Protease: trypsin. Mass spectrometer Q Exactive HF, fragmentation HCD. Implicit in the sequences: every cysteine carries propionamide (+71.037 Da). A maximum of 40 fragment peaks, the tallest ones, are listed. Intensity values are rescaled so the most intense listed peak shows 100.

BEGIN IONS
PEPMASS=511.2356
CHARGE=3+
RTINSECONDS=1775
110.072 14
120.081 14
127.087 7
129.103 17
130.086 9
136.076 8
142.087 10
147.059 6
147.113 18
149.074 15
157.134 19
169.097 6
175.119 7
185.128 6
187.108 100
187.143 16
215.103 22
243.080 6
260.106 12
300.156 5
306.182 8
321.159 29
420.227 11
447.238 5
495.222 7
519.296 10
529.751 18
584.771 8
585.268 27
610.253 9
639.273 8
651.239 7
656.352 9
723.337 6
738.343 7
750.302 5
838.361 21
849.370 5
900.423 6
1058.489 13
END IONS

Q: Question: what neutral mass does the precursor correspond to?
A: 1530.685 Da, where the mass equals 3 times (m/z − 1.00728).

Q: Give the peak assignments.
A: a2+ 187.11 | y2+ 321.16 | y10-NH3++ 585.27 | b2+ 215.10 | y9++ 529.75 | y1+ 147.11 | y1-H2O+ 129.10 | H immonium 110.07 | y9+ 1058.49 | internal MQ 260.11 | y3+ 420.23 | y4+ 519.30 | y5+ 656.35 | y1-NH3+ 130.09 | y10-H2O++ 584.77 | y7+ 900.42

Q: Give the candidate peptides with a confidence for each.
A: DVMQGTDEHVVCK
Assignment confidence: almost certain

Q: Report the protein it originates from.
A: Immunoglobulin heavy constant mu (IGHM, P01871), residues 77 to 89.

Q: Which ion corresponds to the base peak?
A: The peak at m/z 187.108 is assigned to a2+, which represents the first 2 residues (DV), charge 1+, minus CO.